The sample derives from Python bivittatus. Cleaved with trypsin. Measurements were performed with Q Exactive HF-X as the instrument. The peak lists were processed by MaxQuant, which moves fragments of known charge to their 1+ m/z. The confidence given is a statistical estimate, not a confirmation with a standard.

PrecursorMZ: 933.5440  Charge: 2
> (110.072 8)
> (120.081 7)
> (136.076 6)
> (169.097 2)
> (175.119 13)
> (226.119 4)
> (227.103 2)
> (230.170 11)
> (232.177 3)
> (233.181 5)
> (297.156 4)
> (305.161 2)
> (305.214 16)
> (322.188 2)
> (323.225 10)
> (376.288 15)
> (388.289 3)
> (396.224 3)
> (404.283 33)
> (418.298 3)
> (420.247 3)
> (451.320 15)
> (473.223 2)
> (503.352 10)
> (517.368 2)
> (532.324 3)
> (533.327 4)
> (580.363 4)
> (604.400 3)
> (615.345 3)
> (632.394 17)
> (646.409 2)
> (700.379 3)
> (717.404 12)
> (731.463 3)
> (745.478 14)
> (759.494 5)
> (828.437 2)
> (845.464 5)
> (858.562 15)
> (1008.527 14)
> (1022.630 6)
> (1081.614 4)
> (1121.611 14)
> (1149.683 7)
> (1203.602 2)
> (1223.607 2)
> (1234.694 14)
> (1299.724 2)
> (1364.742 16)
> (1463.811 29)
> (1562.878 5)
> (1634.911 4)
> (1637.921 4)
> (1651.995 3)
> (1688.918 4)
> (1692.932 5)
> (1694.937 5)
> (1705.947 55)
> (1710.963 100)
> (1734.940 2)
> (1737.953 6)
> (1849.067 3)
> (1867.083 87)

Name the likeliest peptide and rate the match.
#1 (+304.21)-VVEIIYQPQAVFR, confident

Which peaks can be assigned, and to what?
immonium F 120.081; immonium Y 136.076; y1+ 175.119; int. PQA 297.156; y2-NH3+ 305.161; cleaved tag 305.214; y2+ 322.188; a1+ 376.288; int. PQAV 396.224; b1+ 404.283; b2+ 503.352; a3+ 604.400; b3+ 632.394; y6-NH3+ 700.379; y6+ 717.404; b4+ 745.478; y7-NH3+ 828.437; y7+ 845.464; b5+ 858.562; y8+ 1008.527; y9+ 1121.611; b7+ 1149.683; y10+ 1234.694

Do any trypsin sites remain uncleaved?
No site was missed.

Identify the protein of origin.
Notchless protein homolog 1-like (LOC103056852, A0A9F2WM80), residues 78 to 90.

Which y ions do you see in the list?
y1, y2, y6, y7, y8, y9 and y10.

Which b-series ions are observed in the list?
b1, b2, b3, b4, b5 and b7.